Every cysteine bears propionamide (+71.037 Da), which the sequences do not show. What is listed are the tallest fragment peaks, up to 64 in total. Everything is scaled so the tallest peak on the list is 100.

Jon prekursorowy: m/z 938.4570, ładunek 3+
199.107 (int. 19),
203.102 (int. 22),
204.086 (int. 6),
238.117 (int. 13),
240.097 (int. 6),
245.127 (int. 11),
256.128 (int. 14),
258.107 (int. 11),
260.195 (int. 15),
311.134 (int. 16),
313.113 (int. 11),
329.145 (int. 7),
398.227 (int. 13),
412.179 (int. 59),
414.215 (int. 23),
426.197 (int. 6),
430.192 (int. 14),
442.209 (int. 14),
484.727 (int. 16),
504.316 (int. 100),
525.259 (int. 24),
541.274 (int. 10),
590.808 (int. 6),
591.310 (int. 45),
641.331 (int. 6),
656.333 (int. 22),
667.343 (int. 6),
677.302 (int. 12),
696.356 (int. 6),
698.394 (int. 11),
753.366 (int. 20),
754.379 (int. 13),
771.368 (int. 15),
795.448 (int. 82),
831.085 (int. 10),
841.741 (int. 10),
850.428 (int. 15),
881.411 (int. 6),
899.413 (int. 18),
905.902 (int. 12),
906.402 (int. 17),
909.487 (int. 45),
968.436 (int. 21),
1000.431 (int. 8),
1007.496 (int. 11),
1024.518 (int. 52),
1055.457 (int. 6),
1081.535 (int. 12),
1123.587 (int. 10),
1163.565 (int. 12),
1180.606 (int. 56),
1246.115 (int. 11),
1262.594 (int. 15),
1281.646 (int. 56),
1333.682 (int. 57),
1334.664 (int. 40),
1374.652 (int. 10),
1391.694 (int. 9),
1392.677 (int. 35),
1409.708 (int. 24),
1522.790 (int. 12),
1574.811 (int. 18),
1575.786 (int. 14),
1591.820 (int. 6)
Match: [+27.9949]-VTPNGYTLDQCIQTGVDNPGHPFIK (0.20); or VT[+27.9949]PNGYTLDQCIQTGVDNPGHPFIK (0.10); or VTPNGYT[+27.9949]LDQCIQTGVDNPGHPFIK (0.10)
Observed mass: 2812.349 Da
Peak assignments for the first candidate:
199.107 (int. 19) <int TP>,
203.102 (int. 22) <unknown>,
204.086 (int. 6) <unknown>,
238.117 (int. 13) <unknown>,
240.097 (int. 6) <unknown>,
245.127 (int. 11) <int PF>,
256.128 (int. 14) <unknown>,
258.107 (int. 11) <unknown>,
260.195 (int. 15) <y2+>,
311.134 (int. 16) <unknown>,
313.113 (int. 11) <unknown>,
329.145 (int. 7) <int VDN>,
398.227 (int. 13) <y7++>,
412.179 (int. 59) <unknown>,
414.215 (int. 23) <unknown>,
426.197 (int. 6) <int VDNP>,
430.192 (int. 14) <unknown>,
442.209 (int. 14) <unknown>,
484.727 (int. 16) <unknown>,
504.316 (int. 100) <y4+>,
525.259 (int. 24) <unknown>,
541.274 (int. 10) <unknown>,
590.808 (int. 6) <y11++>,
591.310 (int. 45) <unknown>,
641.331 (int. 6) <y12++>,
656.333 (int. 22) <unknown>,
667.343 (int. 6) <unknown>,
677.302 (int. 12) <unknown>,
696.356 (int. 6) <y13-H2O++>,
698.394 (int. 11) <y6+>,
753.366 (int. 20) <unknown>,
754.379 (int. 13) <unknown>,
771.368 (int. 15) <unknown>,
795.448 (int. 82) <y7+>,
831.085 (int. 10) <unknown>,
841.741 (int. 10) <unknown>,
850.428 (int. 15) <unknown>,
881.411 (int. 6) <unknown>,
899.413 (int. 18) <unknown>,
905.902 (int. 12) <unknown>,
906.402 (int. 17) <unknown>,
909.487 (int. 45) <y8+>,
968.436 (int. 21) <unknown>,
1000.431 (int. 8) <unknown>,
1007.496 (int. 11) <y9-NH3+>,
1024.518 (int. 52) <y9+>,
1055.457 (int. 6) <unknown>,
1081.535 (int. 12) <unknown>,
1123.587 (int. 10) <y10+>,
1163.565 (int. 12) <unknown>,
1180.606 (int. 56) <y11+>,
1246.115 (int. 11) <unknown>,
1262.594 (int. 15) <unknown>,
1281.646 (int. 56) <y12+>,
1333.682 (int. 57) <unknown>,
1334.664 (int. 40) <unknown>,
1374.652 (int. 10) <unknown>,
1391.694 (int. 9) <y13-H2O+>,
1392.677 (int. 35) <y13-NH3+>,
1409.708 (int. 24) <y13+>,
1522.790 (int. 12) <y14+>,
1574.811 (int. 18) <unknown>,
1575.786 (int. 14) <unknown>,
1591.820 (int. 6) <unknown>

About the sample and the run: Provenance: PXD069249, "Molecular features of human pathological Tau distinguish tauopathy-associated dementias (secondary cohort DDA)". The sample was sourced from Homo sapiens. Conditions of this sample: material: brain tissue, Brodmann area 39; extract: sarkosyl-insoluble fraction; clinical group: corticobasal degeneration. Digestion was done with trypsin. How were the spectra acquired? On Q Exactive HF, using HCD.